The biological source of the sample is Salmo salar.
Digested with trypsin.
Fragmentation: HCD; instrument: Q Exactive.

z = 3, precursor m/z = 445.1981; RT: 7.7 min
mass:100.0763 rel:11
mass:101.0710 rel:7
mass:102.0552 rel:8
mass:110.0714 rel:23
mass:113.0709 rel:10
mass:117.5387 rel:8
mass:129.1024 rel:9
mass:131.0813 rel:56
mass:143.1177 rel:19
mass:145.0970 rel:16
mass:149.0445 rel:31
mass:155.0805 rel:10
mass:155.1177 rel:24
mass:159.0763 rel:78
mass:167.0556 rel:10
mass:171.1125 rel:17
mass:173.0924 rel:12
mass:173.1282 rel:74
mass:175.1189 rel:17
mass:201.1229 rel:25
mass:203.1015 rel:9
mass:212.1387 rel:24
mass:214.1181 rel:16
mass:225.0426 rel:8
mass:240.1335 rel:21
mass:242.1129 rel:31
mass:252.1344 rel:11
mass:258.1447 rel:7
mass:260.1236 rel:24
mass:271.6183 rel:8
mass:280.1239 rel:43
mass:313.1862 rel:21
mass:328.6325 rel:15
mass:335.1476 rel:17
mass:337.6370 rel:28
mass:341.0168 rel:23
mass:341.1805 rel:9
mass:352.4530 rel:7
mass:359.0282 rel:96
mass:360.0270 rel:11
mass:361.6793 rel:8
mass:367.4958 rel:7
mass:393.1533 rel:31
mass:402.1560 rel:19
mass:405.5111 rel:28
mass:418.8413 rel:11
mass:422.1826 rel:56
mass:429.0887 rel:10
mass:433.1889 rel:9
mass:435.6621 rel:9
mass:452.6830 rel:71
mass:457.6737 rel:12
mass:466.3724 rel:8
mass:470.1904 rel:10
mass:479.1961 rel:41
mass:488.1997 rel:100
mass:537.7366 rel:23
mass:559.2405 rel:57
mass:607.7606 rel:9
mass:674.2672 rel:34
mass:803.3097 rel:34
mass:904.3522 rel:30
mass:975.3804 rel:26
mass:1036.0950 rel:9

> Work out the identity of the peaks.
175.1189 [y1], 335.1476 [y2], 422.1826 [y3], 559.2405 [y4], 280.1239 [y4^2], 674.2672 [y5], 337.6370 [y5^2], 803.3097 [y6], 402.1560 [y6^2], 904.3522 [y7], 452.6830 [y7^2], 488.1997 [y8^2], 537.7366 [y9^2], 159.0763 [b2], 260.1236 [b3], 328.6325 [y5-H2O^2], 393.1533 [y6-H2O^2], 479.1961 [y8-H2O^2], 607.7606 [y11-H2O^2], 242.1129 [b3-H2O], 341.1805 [b4-H2O], 131.0813 [a2], 143.1177 [int(VA-CO)], 145.0970 [int(AT-CO)], 155.0805 [int(AT-H2O)], 171.1125 [int(VA)], 173.0924 [int(AT)], 173.1282 [int(TV-CO)], 201.1229 [int(TV)], 240.1335 [int(GTV-H2O)], 258.1447 [int(GTV)], 102.0552 [immonium E], 110.0714 [immonium H]

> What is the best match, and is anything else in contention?
TGTVATEDHSC[Carbamidomethyl]R
Conf.: 99%
Other contenders: nothing close